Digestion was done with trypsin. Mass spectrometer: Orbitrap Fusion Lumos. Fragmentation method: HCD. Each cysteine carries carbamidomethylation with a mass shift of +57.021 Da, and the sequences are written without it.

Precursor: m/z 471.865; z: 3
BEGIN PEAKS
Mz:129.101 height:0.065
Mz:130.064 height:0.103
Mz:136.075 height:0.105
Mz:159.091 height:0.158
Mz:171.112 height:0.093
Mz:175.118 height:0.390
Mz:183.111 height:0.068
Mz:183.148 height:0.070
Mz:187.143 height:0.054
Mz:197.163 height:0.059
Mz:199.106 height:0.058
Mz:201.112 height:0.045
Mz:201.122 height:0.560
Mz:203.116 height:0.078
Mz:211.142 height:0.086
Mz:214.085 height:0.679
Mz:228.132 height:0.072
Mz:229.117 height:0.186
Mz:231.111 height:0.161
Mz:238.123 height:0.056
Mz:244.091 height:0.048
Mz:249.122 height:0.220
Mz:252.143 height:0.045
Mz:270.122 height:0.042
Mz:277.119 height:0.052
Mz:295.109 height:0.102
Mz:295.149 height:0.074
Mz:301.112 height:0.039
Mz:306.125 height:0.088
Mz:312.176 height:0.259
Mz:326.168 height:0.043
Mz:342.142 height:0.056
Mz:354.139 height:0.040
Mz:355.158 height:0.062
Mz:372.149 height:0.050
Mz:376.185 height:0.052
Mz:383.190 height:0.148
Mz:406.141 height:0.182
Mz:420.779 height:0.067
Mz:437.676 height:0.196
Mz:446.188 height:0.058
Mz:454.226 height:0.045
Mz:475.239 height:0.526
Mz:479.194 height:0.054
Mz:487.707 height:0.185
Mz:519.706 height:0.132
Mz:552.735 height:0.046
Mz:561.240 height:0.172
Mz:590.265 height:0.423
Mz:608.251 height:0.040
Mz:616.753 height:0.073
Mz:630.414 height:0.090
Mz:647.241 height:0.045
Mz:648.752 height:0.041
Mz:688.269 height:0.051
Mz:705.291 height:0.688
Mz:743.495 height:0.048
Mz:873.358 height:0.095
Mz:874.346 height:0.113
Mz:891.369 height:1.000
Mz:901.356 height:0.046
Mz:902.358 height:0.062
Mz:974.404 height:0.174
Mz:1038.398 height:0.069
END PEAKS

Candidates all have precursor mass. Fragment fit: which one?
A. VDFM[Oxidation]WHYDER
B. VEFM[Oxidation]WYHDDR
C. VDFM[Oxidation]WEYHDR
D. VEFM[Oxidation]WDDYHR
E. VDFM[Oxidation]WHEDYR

Pick D, VEFM[Oxidation]WDDYHR. Counting the matched b and y ions gives 1 for A, 8 for B, 2 for C, 12 for D and 1 for E.

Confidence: 99%
Peak annotations: immonium Y = 136.08, immonium W = 159.09, y1 = 175.12, a2 = 201.12, b2 = 229.12, y3^2+ = 238.12, int EF-28 = 249.12, int EF = 277.12, int FM[Oxidation] = 295.11, y2-17 = 295.15, y2 = 312.18, b3 = 376.19, y6-17^2+ = 437.68, y6^2+ = 446.19, y3 = 475.24, y7-64^2+ = 487.71, y7^2+ = 519.71, y4 = 590.27, y9-18^2+ = 648.75, y5-17 = 688.27, y5 = 705.29, y6-18 = 873.36, y6-17 = 874.35, y6 = 891.37, y7-64 = 974.40, y7 = 1038.40